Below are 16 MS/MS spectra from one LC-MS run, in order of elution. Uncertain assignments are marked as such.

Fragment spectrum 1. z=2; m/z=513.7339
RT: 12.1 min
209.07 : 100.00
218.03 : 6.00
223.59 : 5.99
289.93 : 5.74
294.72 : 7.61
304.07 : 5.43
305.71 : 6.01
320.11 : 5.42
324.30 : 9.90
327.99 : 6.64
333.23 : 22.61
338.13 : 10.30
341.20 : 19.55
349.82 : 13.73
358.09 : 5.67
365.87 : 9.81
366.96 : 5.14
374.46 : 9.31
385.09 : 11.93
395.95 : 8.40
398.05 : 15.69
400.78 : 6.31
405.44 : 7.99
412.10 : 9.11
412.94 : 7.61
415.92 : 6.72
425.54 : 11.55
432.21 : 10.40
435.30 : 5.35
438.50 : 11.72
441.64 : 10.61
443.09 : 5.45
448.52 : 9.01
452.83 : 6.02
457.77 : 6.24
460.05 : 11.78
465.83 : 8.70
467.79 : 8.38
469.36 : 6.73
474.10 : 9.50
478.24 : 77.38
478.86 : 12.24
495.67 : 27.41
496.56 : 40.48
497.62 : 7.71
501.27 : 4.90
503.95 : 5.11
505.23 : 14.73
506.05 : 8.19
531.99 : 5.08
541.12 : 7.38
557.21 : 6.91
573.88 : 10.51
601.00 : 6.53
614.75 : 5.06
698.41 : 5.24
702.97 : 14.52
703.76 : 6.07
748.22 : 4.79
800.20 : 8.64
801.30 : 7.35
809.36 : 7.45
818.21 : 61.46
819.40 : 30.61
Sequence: AHDENNQAK
Confidence: 0.99
Ion assignments: b2 209.07 | y8^2+ 478.24 | y7 818.21 | y7 isotope 819.40 | b6^2+ 341.20 | y6 702.97 | y4 460.05 | y7-H2O 800.20 | b7 809.36 | y5-NH3 557.21 | y3-H2O 327.99 | y2 218.03 | y4-NH3 443.09

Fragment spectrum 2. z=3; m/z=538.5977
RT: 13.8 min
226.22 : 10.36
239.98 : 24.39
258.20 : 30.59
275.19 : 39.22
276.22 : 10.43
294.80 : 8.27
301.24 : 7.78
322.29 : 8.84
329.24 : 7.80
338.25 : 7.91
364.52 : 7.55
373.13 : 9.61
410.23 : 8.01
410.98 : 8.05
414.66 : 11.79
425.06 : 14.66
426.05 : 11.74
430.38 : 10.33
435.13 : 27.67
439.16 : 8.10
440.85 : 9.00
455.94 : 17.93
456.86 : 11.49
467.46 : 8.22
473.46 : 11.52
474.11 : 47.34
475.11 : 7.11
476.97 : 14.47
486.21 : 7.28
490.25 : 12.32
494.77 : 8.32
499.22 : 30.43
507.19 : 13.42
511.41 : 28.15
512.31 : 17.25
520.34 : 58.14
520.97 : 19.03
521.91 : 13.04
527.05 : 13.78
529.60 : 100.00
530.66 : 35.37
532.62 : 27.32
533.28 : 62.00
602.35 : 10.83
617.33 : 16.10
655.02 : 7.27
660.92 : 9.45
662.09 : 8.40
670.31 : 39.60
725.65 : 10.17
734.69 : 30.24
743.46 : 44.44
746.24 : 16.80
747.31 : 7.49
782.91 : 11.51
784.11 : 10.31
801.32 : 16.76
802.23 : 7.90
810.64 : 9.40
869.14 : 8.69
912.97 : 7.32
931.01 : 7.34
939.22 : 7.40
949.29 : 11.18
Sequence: KGTADEEHEVQDKK
Confidence: 0.99
Ion assignments: y13^2+ 743.46 | b12^2+ 670.31 | y2 275.19 | b9^2+ 499.22 | b13^2+ 734.69 | b8^2+ 435.13 | p-H2O^3+ 532.62 | y6 746.24 | y5 617.33 | y8^2+ 507.19 | b6 602.35 | y8^3+ 338.25 | y6 isotope 747.31

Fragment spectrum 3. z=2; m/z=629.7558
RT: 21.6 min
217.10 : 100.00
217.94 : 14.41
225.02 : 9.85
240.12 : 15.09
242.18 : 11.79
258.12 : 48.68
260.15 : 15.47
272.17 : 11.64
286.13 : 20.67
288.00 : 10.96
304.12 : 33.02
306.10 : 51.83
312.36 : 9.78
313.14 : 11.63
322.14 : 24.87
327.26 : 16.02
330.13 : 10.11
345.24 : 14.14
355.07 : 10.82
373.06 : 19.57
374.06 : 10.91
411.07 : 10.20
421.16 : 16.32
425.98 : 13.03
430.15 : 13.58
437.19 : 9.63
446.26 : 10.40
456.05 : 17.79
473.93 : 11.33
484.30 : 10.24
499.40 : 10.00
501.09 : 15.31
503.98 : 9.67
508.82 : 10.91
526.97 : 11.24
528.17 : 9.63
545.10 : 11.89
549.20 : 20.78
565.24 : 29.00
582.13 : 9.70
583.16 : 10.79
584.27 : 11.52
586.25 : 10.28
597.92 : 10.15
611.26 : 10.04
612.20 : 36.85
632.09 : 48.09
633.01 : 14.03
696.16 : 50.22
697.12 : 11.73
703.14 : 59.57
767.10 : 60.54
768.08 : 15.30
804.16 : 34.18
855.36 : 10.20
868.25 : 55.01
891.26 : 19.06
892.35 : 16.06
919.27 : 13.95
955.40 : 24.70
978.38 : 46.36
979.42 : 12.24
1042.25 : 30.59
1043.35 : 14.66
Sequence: TDSSTAMQDM[Oxidation]R
Confidence: 0.60
Could also be: TDSSTAM[Oxidation]QDMR (confidence 0.40)
The fragments leave the site open.
Ion assignments (top candidate): b2 217.10 | y7 868.25 | y5 696.16 | b3 304.12 | y9 1042.25 | y4 565.24 | y2 322.14 | y8 955.40 | b3-H2O 286.13 | b4-H2O 373.06 | y9 isotope 1043.35 | b9-H2O 919.27 | y5 isotope 697.12 | y3 437.19

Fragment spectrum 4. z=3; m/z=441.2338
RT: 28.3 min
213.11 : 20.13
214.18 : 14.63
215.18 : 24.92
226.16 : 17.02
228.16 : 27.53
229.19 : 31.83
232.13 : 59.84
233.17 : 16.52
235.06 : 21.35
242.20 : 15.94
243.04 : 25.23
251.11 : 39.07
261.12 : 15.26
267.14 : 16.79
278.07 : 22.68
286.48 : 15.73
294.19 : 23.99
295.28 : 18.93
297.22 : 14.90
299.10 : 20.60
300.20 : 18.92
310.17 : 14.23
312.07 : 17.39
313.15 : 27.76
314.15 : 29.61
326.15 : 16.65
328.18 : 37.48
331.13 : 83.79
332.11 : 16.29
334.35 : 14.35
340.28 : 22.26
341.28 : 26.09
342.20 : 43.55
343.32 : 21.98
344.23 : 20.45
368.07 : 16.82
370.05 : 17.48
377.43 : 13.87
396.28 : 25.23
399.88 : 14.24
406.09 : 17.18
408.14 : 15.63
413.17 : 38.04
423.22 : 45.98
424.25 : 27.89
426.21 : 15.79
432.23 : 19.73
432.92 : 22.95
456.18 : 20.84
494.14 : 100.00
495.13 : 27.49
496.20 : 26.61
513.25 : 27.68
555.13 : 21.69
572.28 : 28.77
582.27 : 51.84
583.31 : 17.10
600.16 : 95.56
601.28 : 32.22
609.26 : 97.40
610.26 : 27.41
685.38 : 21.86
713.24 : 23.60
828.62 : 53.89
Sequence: LRADGSLDYVGR
Confidence: 0.99
Ion assignments: y4 494.14 | y5 609.26 | b6 600.16 | y3 331.13 | y2 232.13 | b6 isotope 601.28 | a3 or y3-H2O 313.15 | b5 513.25 | y4 isotope 495.13 | y5 isotope 610.26 | b3 341.28 | b7 713.24 | b4 456.18 | a2 242.20

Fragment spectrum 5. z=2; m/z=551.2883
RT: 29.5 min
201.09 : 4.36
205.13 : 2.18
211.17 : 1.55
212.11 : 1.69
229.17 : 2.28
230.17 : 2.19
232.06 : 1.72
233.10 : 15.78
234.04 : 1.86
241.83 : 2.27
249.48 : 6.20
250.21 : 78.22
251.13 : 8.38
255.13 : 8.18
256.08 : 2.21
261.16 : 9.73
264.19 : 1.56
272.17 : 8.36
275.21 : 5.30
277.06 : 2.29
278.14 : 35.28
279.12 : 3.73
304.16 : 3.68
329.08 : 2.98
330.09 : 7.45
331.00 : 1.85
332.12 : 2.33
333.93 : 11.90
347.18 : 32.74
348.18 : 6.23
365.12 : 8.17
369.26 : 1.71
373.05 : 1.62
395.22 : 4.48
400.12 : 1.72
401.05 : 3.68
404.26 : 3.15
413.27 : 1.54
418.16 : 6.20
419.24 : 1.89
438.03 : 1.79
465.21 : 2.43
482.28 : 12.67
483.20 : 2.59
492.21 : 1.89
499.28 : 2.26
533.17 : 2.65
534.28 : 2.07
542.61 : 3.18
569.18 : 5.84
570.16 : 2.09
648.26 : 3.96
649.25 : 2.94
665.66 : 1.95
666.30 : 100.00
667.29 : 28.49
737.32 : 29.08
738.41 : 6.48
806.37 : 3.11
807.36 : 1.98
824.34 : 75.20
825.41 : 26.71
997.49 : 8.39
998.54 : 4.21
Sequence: NYSAPSPLPR
Confidence: 0.99
Ion assignments: y6 666.30 | a2 250.21 | y8 824.34 | b2 278.14 | b3-H2O 347.18 | y7 737.32 | y6 isotope 667.29 | y8 isotope 825.41 | y4 482.28 | y6^2+ 333.93 | b2-NH3 261.16 | y2 272.17 | y2-NH3 255.13 | b3 365.12 | y7 isotope 738.41 | b4-H2O 418.16 | y6-H2O 648.26 | y8-H2O 806.37 | b5 533.17 | y4 isotope 483.20 | y4-NH3 465.21

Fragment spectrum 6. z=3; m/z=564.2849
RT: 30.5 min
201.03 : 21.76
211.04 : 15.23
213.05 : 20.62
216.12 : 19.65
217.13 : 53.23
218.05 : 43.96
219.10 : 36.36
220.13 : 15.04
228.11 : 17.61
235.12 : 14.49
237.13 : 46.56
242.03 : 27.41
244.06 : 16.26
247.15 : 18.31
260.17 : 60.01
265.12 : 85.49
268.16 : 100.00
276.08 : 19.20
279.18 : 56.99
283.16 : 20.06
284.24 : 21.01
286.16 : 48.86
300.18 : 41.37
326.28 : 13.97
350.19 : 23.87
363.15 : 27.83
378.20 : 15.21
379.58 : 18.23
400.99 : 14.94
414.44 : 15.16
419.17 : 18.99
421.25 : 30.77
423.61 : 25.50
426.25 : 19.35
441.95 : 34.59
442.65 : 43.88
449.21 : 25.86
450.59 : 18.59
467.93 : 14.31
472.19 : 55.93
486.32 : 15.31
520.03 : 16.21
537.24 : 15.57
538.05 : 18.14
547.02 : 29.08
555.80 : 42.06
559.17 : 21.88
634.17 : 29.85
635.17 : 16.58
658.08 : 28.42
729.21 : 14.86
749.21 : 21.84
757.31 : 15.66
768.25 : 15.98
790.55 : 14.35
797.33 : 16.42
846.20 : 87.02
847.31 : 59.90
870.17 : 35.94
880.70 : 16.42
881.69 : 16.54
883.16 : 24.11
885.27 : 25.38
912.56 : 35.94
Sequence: KVALFNTAPDNSEER
Confidence: 0.98
Ion assignments: y7 846.20 | y7 isotope 847.31 | b9^2+ 472.19 | y3^2+ 217.13 | y5 634.17 | y7^2+ or b8^2+ 423.61 | b5 559.17 | y6 749.21 | b2 228.11

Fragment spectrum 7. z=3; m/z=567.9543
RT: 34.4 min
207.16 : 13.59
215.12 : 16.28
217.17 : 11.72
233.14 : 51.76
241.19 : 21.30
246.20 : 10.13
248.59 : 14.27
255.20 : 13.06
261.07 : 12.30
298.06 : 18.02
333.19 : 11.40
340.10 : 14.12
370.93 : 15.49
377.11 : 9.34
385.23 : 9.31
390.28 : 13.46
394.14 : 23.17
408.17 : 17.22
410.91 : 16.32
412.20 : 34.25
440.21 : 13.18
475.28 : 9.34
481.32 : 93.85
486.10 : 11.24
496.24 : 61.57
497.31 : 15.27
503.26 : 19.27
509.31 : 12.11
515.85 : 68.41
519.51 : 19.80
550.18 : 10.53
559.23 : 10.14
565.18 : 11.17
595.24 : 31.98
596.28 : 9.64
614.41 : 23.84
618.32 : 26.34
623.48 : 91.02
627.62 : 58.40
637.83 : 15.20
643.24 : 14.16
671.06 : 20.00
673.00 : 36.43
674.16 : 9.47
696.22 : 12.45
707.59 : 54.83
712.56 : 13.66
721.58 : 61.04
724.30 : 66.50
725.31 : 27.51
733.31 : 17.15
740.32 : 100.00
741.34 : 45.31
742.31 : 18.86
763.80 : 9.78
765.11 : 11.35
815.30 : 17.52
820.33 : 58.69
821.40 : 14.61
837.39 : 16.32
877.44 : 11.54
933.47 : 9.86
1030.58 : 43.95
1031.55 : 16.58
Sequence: EMPVGGTPISDDLSRK
Confidence: 0.99
Ion assignments: y14^3+ 481.32 | y12^2+ 623.48 | y9^2+ 515.85 | b5-H2O 496.24 | y14^2+ 721.58 | y7 820.33 | a2 233.14 | y9 1030.58 | y13^2+ 673.00 | y11^2+ 595.24 | y5 618.32 | y4 503.26 | y6 733.31 | y9 isotope 1031.55 | y7^2+ 410.91 | b5-H2O isotope 497.31 | y7 isotope 821.40 | b3-H2O 340.10 | y3 390.28 | b2 261.07 | y8 933.47 | b8^2+ 385.23

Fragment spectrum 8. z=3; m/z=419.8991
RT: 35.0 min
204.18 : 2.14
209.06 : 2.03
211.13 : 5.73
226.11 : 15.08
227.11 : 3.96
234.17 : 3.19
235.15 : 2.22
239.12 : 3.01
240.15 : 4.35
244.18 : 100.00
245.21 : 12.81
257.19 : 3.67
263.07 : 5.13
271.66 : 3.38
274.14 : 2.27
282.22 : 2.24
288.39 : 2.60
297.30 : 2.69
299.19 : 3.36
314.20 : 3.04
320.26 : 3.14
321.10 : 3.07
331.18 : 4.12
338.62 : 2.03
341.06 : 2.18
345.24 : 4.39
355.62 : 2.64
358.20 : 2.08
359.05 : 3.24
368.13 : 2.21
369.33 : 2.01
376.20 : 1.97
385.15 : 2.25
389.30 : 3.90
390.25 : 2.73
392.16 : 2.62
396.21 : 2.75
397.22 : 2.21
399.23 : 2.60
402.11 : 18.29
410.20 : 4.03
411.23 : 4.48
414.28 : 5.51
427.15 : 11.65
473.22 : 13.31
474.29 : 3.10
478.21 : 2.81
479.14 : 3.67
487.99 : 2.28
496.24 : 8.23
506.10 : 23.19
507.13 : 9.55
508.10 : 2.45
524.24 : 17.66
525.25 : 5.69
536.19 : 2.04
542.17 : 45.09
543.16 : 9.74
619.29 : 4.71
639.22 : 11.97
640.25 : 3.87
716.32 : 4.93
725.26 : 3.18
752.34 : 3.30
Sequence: KQGLDPIFDPK
Confidence: 0.99
Ion assignments: y2 244.18 | b5 542.17 | y4 506.10 | b5-H2O 524.24 | y2-H2O 226.11 | y8^2+ 473.22 | b6 639.22 | b4 427.15 | b5 isotope 543.16 | y4 isotope 507.13 | b5-H2O isotope 525.25 | y6 716.32 | y5 619.29 | b6 isotope 640.25 | b7 752.34 | y3 359.05 | y3-H2O 341.06

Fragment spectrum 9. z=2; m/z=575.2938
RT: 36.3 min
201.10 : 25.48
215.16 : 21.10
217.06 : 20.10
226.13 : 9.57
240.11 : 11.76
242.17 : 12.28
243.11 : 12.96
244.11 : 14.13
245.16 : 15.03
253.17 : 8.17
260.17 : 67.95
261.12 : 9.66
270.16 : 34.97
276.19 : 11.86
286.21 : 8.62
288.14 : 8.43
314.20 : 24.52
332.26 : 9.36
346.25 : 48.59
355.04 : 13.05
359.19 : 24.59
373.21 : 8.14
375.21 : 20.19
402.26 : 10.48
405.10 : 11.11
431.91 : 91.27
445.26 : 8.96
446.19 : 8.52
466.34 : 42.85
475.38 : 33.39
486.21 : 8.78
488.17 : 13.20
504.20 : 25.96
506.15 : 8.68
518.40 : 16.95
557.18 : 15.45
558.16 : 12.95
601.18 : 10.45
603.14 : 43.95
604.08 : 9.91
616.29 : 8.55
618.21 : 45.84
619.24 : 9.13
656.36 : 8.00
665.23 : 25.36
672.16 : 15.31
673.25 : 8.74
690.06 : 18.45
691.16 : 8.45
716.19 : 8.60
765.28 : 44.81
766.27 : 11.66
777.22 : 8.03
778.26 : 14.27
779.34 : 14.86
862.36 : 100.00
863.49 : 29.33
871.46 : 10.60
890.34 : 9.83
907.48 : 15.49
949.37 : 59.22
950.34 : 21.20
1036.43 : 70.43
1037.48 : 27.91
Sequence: ISSPFNEDLK
Confidence: 0.99
Ion assignments: y7 862.36 | y7^2+ 431.91 | y9 1036.43 | y2 260.17 | y8 949.37 | y5 618.21 | y6 765.28 | b3-H2O 270.16 | y8^2+ 475.38 | y7 isotope 863.49 | y9 isotope 1037.48 | y4 504.20 | b2 201.10 | y8 isotope 950.34 | y3 375.21 | y2-NH3 243.11 | y2-H2O 242.17 | y6 isotope 766.27 | y5-NH3 601.18 | b8 890.34 | y5 isotope 619.24 | y4-H2O 486.21 | b3 288.14

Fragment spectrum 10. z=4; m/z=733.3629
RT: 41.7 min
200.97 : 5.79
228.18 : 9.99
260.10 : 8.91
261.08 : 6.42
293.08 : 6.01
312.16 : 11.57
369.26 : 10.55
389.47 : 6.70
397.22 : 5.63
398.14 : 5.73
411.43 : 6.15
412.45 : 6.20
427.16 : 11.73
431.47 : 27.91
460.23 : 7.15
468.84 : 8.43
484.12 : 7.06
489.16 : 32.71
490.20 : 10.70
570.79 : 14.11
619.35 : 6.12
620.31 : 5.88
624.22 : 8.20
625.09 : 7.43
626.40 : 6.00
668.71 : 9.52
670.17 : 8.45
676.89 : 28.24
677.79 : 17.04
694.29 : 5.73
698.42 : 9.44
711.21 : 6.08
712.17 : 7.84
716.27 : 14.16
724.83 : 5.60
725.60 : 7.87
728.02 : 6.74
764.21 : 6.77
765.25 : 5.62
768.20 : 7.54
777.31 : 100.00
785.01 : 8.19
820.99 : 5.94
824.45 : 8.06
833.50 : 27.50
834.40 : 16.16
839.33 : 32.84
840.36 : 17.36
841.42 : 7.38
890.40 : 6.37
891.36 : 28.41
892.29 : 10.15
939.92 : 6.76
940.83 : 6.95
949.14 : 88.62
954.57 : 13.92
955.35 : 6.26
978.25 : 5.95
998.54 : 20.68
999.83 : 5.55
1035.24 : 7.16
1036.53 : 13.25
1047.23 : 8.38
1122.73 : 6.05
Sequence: GTTHNLSAGPVDDLSINVYDRTDGSGLR
Confidence: 0.99
Ion assignments: y14^2+ 777.31 | b9 839.33 | y5 489.16 | y16^2+ or y25^3+ 891.36 | y12^2+ 676.89 | y8^2+ 431.47 | y15^2+ 833.50 | b9 isotope 840.36 | y5 isotope 490.20 | b3 260.10 | b10^2+ 468.84 | b6 624.22 | y15-H2O^2+ 824.45 | b7 711.21 | b7-NH3 694.29 | b4 397.22

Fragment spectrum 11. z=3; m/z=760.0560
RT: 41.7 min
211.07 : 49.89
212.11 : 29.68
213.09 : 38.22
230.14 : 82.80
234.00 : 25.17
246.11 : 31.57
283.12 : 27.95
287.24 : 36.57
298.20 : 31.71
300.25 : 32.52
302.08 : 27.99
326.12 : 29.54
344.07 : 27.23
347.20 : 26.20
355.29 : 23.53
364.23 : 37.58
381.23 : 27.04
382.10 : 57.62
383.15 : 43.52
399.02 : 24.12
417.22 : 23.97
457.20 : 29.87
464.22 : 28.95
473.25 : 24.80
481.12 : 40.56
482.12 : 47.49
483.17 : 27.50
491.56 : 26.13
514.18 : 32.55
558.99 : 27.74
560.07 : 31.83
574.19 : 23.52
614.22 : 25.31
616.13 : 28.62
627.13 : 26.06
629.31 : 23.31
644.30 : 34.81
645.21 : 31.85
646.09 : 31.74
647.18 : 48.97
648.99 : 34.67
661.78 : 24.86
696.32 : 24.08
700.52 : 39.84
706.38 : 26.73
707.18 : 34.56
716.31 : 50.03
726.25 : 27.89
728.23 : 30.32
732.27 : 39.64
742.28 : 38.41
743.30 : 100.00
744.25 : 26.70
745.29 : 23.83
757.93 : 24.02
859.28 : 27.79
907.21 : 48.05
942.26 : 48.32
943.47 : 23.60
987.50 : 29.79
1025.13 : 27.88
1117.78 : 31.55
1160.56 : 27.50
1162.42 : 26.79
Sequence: TQGYEDALVNAEGDKINITVK
Confidence: 0.90
Ion assignments: b2 230.14 | b14^2+ 732.27 | b3 287.24 | y2 246.11 | y9 987.50 | y19^2+ 1025.13 | y10^2+ 558.99 | b11 1162.42 | y3 347.20 | y5 574.19

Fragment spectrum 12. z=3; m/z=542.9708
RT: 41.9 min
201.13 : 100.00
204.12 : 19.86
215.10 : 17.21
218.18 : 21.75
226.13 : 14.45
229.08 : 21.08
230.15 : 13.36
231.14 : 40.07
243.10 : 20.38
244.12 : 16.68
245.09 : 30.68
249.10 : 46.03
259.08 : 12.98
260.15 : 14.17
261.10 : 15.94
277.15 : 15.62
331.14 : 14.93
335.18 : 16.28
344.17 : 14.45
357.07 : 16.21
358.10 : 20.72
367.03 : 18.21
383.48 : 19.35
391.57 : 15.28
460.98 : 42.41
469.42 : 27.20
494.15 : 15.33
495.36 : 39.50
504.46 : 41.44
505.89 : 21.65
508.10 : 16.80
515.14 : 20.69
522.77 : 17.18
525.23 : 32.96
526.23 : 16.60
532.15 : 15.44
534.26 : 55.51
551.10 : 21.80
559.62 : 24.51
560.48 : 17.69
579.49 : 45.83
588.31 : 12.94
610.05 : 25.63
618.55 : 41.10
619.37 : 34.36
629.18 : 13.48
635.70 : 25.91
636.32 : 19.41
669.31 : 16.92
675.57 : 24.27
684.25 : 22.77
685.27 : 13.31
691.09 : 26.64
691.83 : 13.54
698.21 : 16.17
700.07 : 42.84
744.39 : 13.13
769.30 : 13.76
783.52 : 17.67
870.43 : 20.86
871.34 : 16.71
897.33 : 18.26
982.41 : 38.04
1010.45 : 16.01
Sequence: DIQLLRPPTGQFNK
Confidence: 0.90
Ion assignments: a2 201.13 | y10^2+ 579.49 | y12^2+ 700.07 | b12^2+ 684.25 | b2 229.08 | y2-H2O 243.10 | y11^2+ 636.32 | y9^2+ 522.77 | b3 357.07 | y2 261.10

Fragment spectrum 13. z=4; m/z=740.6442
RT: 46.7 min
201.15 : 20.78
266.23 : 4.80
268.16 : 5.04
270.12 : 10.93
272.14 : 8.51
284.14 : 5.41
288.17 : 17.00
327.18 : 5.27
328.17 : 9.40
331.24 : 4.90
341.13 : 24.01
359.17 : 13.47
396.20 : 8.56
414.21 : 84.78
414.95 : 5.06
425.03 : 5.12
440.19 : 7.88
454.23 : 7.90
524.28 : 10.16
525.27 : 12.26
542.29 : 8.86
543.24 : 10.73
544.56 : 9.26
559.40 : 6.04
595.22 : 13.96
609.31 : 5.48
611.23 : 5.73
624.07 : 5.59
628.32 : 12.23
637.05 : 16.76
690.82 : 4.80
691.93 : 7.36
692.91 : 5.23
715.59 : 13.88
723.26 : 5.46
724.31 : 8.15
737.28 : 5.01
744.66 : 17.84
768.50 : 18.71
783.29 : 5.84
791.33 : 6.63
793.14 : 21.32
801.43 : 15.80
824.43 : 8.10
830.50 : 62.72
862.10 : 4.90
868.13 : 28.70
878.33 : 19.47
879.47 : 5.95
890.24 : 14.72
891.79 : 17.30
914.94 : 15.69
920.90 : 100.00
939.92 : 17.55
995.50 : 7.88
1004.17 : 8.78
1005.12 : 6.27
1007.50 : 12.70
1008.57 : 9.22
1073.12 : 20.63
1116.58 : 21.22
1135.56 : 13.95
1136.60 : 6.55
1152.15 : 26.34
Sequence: SISAISVASHEVGHALQHQESYGALVLR
Confidence: 0.99
Ion assignments: y26^3+ 920.90 | y23^3+ 830.50 | b4-H2O 341.13 | y14^2+ 793.14 | b2 201.15 | y20^3+ 744.66 | y17^2+ 939.92 | y25^3+ or b26^3+ 891.79 | y2 or b3 288.17 | y11^2+ 637.05 | y16^2+ 890.24 | y10 1135.56 | b4 359.17 | y9 1007.50 | y6 628.32 | b3-H2O or y2-H2O 270.12 | y9 isotope 1008.57 | y18^2+ 1004.17 | y7^2+ 396.20 | b5-H2O 454.23 | y10 isotope 1136.60 | b6 559.40 | a4 331.24

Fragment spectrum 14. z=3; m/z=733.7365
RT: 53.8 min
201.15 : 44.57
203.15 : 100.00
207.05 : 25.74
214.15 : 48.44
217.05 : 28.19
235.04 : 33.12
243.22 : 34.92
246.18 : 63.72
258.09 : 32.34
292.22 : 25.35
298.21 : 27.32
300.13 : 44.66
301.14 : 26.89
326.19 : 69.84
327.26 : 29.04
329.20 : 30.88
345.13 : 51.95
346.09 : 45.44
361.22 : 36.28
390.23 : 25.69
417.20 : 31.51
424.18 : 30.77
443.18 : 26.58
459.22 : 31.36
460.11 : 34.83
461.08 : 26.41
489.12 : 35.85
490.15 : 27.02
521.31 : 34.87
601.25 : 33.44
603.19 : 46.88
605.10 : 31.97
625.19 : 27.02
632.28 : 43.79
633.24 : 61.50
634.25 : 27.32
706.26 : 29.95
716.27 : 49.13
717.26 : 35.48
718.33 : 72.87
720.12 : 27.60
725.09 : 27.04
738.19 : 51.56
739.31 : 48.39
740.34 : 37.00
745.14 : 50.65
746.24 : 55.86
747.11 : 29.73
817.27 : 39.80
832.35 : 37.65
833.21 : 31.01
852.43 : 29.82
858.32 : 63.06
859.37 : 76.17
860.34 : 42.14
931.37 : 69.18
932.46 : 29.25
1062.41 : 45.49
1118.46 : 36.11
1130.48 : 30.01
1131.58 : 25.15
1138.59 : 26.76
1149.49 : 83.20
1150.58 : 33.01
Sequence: SIVVTVQNIYYSPLSSSTLK
Confidence: 0.90
Ion assignments: b3 300.13 | b2 201.15 | y8 832.35 | y3 361.22

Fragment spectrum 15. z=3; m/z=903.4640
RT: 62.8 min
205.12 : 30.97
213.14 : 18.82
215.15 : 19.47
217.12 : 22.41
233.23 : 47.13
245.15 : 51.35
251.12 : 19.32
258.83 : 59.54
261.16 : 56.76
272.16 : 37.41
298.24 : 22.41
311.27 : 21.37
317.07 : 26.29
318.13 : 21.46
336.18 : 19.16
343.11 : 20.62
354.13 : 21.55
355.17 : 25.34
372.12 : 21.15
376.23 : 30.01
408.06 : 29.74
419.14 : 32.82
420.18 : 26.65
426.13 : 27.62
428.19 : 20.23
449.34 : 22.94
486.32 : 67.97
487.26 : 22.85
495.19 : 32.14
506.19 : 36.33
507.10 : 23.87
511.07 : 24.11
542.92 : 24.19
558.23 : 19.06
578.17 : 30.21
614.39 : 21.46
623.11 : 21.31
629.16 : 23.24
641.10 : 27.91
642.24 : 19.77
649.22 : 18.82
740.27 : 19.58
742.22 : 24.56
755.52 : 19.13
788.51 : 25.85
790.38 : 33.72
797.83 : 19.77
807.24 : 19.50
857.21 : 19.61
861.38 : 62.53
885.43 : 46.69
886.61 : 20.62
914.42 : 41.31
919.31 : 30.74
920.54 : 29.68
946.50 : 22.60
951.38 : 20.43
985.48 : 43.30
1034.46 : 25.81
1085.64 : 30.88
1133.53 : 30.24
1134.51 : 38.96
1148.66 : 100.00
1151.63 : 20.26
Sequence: YPFMMFGLPAAALAIYHEAKPQNK
Confidence: 0.90
Ion assignments: y4 486.32 | y16^2+ 861.38 | y2 or b2 261.16 | a2 233.23 | y13^3+ 495.19 | y20^2+ 1085.64 | b3 or y7^2+ 408.06 | y13^2+ 742.22 | y4 isotope 487.26 | y18^2+ 946.50 | y5 614.39 | y3-NH3 372.12 | y8 951.38 | b15^2+ 797.83 | b12^2+ 649.22

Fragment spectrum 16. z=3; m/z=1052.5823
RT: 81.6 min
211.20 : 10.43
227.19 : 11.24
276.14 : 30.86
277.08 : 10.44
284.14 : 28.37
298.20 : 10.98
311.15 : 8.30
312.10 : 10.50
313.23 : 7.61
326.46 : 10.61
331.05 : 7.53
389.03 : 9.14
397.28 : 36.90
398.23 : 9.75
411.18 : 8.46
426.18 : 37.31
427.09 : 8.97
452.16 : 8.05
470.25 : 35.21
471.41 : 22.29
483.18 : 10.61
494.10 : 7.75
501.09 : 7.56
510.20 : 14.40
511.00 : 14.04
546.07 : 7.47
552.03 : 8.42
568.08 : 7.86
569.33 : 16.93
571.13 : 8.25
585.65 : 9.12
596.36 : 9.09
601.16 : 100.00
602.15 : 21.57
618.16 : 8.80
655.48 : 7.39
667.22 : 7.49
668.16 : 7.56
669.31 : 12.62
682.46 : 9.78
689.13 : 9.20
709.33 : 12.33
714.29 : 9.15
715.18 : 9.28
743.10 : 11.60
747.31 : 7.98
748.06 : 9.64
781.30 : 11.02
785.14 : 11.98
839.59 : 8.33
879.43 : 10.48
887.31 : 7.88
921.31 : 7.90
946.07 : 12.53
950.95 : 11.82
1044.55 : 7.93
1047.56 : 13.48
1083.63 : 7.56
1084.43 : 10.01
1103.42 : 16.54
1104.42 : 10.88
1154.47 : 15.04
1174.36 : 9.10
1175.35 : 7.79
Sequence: VAILLPNSLAFLQLFAGAAAAGC[Carbamidomethyl]TAIPIDTR
Confidence: 0.90
Ion assignments: y5 601.16 | b4 397.28 | y2 276.14 | b3 284.14 | y5 isotope 602.15 | y10 1103.42 | b5 510.20 | y7 785.14 | y10 isotope 1104.42 | b4 isotope 398.23 | y6 714.29 | y11 1174.36 | b14^2+ 747.31 | b9 921.31 | y11 isotope 1175.35

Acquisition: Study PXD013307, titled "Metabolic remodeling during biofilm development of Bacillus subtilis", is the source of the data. The biological source of the sample is Bacillus subtilis subsp. subtilis NCIB 3610 = ATCC 6051 = DSM 10. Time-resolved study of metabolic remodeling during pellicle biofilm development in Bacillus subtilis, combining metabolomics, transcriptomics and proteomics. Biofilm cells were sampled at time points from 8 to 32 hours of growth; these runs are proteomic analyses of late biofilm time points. Sample details: strain: NCIB 3610; material: pellicle biofilm cells; time: 32 h. Cleaved with trypsin. The experiment used HCD for fragmentation. Fragments were measured at unit resolution, so match them within 0.5 m/z.